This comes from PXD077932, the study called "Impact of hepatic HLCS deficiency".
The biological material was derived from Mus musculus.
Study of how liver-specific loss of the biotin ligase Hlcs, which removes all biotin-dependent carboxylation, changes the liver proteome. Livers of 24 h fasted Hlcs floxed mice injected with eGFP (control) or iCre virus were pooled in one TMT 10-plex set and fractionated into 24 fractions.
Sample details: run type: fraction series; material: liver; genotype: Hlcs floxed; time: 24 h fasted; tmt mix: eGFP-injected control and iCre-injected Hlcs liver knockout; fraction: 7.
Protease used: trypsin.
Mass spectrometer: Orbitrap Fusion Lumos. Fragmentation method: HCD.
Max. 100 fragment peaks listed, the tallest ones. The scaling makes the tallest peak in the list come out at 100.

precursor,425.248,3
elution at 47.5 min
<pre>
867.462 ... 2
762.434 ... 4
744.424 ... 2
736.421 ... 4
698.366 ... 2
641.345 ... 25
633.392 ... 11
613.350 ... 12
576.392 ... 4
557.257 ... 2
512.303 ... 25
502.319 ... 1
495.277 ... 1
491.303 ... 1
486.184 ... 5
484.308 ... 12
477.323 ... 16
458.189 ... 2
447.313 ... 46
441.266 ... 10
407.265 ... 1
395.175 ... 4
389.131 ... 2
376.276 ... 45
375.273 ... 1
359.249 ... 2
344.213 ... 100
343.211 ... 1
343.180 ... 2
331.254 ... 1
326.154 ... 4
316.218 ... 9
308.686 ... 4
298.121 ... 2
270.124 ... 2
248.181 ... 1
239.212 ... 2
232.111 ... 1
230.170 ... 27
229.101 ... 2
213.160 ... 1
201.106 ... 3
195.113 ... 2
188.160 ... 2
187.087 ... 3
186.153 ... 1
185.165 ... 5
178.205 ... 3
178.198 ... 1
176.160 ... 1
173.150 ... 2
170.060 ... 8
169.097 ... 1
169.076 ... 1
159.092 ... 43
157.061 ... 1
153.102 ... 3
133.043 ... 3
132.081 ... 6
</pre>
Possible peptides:
1. [+229.1629]-NPAEWAK[+229.1629] [0.99]
Modifications: a TMT 6/10/11-plex tag on the N-terminus and a TMT 6/10/11-plex tag on K7
Elemental formula: C53[13C]8H94N12[15N]2O15
Cleavages seen: 6 of 6
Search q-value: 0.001
Observed mass: 1272.722 Da
Annotation: b1 at 344.213; y2 at 447.313; y1 at 376.276; immonium W at 159.092; whole tag at 230.170; b3 at 512.303; b4 at 641.345; a4 at 613.350; a3 at 484.308; y3 at 633.392; b2 at 441.266; a1 at 316.218; y4 at 762.434; y3-17^2+ at 308.686; y4-18 at 744.424; y1-17 at 359.249; internal PA at 169.097; b3-17 at 495.277